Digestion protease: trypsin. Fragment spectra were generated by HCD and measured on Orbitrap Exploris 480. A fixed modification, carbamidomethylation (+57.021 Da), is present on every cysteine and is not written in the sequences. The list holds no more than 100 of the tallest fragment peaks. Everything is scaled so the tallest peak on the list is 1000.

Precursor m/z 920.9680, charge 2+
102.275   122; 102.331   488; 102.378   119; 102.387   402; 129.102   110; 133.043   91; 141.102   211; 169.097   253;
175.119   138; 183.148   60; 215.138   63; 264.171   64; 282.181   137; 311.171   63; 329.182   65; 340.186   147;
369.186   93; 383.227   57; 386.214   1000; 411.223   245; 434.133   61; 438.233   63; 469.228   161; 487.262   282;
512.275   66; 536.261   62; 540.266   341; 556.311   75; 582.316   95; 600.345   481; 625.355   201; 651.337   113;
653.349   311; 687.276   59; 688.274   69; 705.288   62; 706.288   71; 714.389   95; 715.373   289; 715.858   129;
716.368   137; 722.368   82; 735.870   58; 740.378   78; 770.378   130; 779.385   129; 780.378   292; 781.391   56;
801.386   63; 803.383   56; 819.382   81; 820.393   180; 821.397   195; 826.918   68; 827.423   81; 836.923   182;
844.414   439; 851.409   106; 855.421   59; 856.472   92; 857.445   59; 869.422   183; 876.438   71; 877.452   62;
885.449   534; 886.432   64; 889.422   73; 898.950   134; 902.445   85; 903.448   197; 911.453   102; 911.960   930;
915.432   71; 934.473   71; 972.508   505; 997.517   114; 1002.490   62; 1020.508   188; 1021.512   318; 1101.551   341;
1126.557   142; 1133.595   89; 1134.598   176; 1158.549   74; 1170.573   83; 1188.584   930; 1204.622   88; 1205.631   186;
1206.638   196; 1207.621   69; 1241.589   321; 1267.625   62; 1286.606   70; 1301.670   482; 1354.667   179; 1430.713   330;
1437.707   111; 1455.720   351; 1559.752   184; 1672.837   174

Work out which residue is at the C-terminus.
It is arginine (R).

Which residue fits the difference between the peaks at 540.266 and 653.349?
The gap amounts to 113.083; the matching residue is leucine or isoleucine (L/I) at residue mass 113.084.

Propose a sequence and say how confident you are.
APLEELSEKEDLTPGGR (high)

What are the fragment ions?
386.214 = y4, 1188.584 = y11, 911.960 = precursor-18(2+), 885.449 = y16(2+), 972.508 = y9, 1301.670 = y12, 600.345 = y6, 844.414 = y8, 1455.720 = b13, 540.266 = b5, 1101.551 = y10, 1430.713 = y13, 1241.589 = b11, 653.349 = b6, 780.378 = y14(2+), 715.373 = y7, 487.262 = y5, 169.097 = b2, 411.223 = b4, 141.102 = a2, 625.355 = a6, 1559.752 = y14, 869.422 = b8, 836.923 = y15(2+), 1354.667 = b12, 1672.837 = y15, 469.228 = int(PLEE), 340.186 = int(PLE), 1126.557 = b10, 175.119 = y1, 282.181 = b3, 715.858 = y13(2+), 997.517 = b9, 651.337 = y12(2+), 1437.707 = b13-18, 851.409 = b8-18, 582.316 = int(PLEEL), 369.186 = y4-17, 1170.573 = y11-18, 722.368 = b7-18, 740.378 = b7, 876.438 = y16-18(2+), 264.171 = b3-18, 215.138 = int(LT), 383.227 = a4
Probably mixed in: TGCDSLAISIGTSHGAYK, charge 2, m/z 919.44; its peaks: 434.133 = b4, 438.233 = y4, 705.288 = b7, 820.393 = y8, 1020.508 = y10, 1133.595 = y11, 1204.622 = y12